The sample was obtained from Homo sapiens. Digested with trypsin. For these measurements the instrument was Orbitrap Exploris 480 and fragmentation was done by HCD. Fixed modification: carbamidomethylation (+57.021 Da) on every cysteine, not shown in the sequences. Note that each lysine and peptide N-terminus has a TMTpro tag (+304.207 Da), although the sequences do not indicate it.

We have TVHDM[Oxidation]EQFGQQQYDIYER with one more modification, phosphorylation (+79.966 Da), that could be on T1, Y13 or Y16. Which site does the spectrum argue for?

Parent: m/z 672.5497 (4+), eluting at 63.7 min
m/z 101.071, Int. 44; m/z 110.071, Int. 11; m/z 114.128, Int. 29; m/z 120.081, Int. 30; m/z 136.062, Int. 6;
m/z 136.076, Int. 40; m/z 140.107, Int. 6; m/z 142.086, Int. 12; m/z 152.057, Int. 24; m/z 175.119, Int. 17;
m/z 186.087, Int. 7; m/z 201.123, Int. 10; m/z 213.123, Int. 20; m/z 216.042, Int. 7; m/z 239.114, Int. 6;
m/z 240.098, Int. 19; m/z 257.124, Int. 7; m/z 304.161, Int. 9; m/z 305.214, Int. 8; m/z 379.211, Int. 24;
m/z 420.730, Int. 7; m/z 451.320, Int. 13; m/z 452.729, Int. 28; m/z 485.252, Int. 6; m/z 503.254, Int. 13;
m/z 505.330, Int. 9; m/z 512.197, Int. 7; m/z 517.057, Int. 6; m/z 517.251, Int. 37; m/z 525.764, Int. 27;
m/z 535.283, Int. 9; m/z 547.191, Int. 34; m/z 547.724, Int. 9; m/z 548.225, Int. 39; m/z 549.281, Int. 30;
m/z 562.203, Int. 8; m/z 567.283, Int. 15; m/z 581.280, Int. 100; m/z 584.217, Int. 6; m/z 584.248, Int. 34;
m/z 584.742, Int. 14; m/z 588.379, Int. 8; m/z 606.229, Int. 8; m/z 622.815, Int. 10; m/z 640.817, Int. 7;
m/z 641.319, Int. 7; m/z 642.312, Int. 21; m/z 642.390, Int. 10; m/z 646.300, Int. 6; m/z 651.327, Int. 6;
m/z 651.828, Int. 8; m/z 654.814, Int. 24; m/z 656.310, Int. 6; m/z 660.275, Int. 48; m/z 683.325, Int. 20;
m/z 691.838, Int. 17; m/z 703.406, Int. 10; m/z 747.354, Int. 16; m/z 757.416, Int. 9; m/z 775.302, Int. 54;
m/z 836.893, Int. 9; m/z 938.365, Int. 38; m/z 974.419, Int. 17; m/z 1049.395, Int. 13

The site that agrees with y3 at 547.191, y4 at 660.275 and y5 at 775.302 is Y16 and not Y13. The observation of b7 2+ at 581.280, y4 at 660.275 and y5 at 775.302 is consistent with Y16 and inconsistent with T1. Y16 is the site: TVHDM[Oxidation]EQFGQQQYDIY[Phospho]ER.

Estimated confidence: 99%
Annotation:
- immonium Q, 101.071
- immonium H, 110.071
- immonium F, 120.081
- immonium Y, 136.076
- y1, 175.119
- int GQ, 186.087
- immonium Y(ph), 216.042
- int QQ, 257.124
- y2, 304.161
- intact tag, 305.214
- b4 2+, 379.211
- b5 2+, 452.729
- b2, 505.330
- b6 2+, 517.251
- y3, 547.191
- b7 2+, 581.280
- b3, 642.390
- b8-NH3 2+, 646.300
- b8 2+, 654.814
- y4, 660.275
- b9 2+, 683.325
- b10 2+, 747.354
- b4, 757.416
- y5, 775.302
- y6, 938.365
- y7-NH3, 1049.395